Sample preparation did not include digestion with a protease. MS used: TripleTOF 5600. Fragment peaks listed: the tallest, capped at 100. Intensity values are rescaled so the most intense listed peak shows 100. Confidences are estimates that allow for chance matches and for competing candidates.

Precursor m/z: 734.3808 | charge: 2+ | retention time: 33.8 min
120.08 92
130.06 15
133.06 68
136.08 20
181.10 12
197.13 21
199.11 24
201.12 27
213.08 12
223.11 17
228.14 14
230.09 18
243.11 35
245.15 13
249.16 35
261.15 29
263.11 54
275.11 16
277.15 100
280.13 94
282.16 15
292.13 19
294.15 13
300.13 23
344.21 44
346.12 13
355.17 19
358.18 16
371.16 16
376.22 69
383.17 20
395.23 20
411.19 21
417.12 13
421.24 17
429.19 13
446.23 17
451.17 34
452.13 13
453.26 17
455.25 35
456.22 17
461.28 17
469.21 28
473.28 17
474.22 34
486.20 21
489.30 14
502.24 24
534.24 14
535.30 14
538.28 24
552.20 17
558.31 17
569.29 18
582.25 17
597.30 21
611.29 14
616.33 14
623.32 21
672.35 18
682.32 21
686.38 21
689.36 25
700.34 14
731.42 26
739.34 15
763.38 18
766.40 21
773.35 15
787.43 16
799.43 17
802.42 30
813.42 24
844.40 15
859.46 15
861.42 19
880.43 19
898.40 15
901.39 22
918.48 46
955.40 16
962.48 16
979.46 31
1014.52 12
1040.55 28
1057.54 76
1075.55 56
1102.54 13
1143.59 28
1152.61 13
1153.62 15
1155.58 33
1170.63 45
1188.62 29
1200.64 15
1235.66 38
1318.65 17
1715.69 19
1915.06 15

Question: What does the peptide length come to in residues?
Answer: It contains 13 residues.

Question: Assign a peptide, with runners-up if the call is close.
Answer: IYVINQAGDTIFN (confidence 99%)

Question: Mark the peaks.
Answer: y1 = 133.06; y2 = 280.13; y9 = 979.46; b2 = 277.15; b3 = 376.22; b4 = 489.30; b6 = 731.42; b7 = 802.42; b8 = 859.46; b10 = 1075.55; b11 = 1188.62; y2-NH3 = 263.11; b10-H2O = 1057.54; b11-H2O = 1170.63; b12-NH3 = 1318.65; a2 = 249.16; internal NQAG = 371.16; imm. F = 120.08; imm. Y = 136.08

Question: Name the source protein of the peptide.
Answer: Beta-1,4-galactosyltransferase 1 (B4GALT1, P15291), residues 211 to 223.

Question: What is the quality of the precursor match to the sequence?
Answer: The m/z should be 734.3775 in theory, so the error is +4.4 ppm.

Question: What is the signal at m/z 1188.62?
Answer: Assignment for m/z 1188.62: b11, i.e. the first 11 residues (IYVINQAGDTI), charge 1+.

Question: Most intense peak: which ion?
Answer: m/z 277.15 is labelled b2, which refers to the first 2 residues (IY), charge 1+.